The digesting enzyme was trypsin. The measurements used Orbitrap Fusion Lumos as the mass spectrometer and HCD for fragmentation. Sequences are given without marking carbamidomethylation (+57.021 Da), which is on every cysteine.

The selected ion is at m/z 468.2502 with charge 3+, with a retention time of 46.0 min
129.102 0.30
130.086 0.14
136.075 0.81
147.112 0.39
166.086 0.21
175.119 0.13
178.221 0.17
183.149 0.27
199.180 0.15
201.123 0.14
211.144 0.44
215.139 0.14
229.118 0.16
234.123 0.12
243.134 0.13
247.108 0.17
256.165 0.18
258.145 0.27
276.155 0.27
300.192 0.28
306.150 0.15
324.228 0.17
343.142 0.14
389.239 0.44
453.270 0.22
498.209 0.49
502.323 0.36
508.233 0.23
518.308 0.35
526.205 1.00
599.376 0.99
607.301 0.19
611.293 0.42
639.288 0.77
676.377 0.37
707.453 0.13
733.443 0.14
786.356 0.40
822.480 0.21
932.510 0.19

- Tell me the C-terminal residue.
  Lysine [K].

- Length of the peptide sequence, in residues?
  11 residues.

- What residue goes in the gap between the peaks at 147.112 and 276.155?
  Subtraction gives 129.043, which matches the residue mass of glutamate (E) (129.043).

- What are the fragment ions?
  526.205 is b4-H2O; 599.376 is y5; 136.075 is Y immonium; 639.288 is b5-H2O; 389.239 is y3; 211.144 is PL internal; 786.356 is b6-H2O; 147.112 is y1; 502.323 is y4; 129.102 is y1-H2O; 300.192 is y5^2; 183.149 is PL-CO internal; 276.155 is y2; 258.145 is y2-H2O; 453.270 is PLLE internal; 324.228 is PLL internal; 130.086 is y1-NH3; 215.139 is LE-CO internal; 243.134 is LE internal

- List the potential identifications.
  - EYNHIFPLLEK [0.99]